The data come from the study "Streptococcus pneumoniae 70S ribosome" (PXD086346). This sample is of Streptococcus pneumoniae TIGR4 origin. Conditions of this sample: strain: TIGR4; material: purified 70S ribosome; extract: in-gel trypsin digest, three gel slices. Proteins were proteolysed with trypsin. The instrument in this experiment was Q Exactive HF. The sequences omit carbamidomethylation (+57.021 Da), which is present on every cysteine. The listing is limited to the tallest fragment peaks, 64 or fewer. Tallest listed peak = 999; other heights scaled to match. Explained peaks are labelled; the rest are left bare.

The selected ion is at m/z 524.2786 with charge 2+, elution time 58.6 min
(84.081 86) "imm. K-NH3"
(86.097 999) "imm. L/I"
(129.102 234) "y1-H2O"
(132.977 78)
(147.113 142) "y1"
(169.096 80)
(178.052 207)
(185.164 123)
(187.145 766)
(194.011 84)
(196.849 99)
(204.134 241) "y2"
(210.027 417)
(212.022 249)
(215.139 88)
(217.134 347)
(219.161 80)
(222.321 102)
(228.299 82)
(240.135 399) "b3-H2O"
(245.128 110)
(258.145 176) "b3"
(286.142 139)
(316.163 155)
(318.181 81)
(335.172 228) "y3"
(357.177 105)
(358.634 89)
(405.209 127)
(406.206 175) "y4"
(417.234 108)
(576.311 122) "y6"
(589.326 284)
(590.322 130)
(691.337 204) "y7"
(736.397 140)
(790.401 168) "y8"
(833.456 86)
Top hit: GSLVDGLAMGK
Conf.: very strong
Modified residues: none; Elemental formula: C44H78N12O15S; Calculated mass: 1046.5430 Da; Precursor error: -0.4 ppm; Backbone bonds with an ion: 7 of 10; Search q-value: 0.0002; Protein's organism: Streptococcus pneumoniae; Observed mass: 1046.543 Da